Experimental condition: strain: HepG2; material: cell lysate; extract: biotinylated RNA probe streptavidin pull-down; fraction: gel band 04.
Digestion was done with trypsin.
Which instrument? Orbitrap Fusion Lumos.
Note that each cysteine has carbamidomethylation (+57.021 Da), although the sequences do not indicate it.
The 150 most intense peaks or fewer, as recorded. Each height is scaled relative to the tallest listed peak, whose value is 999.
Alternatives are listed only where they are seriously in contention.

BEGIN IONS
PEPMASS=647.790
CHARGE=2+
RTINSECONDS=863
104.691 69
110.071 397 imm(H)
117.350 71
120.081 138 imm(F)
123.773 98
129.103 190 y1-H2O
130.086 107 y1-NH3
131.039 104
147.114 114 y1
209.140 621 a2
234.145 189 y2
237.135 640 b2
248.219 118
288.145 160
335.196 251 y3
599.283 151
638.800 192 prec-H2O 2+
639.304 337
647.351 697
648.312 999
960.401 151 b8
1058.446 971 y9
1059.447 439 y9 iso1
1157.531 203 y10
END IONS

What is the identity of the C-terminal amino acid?
Lysine, i.e. K.

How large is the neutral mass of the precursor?
The neutral mass is 1293.565 Da, from (m/z − 1.00728) × 2.

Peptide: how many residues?
Peptide length = 11 residues.

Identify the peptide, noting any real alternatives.
HVCDTAFETSK (confident)

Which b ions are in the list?
b2 and b8.

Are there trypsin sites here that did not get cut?
Zero missed sites.

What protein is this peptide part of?
Interferon-induced, double-stranded RNA-activated protein kinase (EIF2AK2, P19525), residues 483 to 493.